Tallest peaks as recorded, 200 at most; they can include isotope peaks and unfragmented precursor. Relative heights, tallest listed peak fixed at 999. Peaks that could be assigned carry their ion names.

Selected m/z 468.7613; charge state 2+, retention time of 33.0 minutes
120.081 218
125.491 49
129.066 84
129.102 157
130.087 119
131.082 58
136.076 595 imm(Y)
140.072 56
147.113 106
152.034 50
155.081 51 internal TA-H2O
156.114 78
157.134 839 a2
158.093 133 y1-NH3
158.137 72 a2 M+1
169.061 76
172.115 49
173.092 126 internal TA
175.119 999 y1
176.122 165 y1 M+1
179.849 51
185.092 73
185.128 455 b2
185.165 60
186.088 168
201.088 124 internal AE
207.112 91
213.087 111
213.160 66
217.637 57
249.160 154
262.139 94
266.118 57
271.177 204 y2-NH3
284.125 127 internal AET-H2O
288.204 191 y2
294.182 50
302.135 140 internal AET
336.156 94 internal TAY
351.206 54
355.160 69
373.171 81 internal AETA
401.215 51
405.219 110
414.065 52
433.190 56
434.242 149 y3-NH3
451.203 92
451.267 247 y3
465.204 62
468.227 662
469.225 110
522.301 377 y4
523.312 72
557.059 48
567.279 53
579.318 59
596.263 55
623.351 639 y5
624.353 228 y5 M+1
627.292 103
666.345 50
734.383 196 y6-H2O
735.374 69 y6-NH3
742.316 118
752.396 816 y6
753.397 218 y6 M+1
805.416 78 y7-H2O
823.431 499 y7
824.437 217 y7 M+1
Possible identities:
  LAETAYIR, confident, 99%
PTMs: none | Chemical formula: C42H69N11O13 | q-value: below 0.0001 | Protein: Porphyrin biosynthesis protein (hemY, B4F1X0) | Position in protein: 192-199 | Taxon: Proteus mirabilis | Stretches of unproven order: none

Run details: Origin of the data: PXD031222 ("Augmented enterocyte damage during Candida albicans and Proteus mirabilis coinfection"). Species listed for the study: Candida albicans and Proteus mirabilis HI4320. Recorded for this sample: strain: HI4320; medium: KBM cell culture medium; treatment: none (unconditioned medium); time: 5 h. Proteolytic enzyme: trypsin. The mass spectrometer used for acquisition was Q Exactive HF.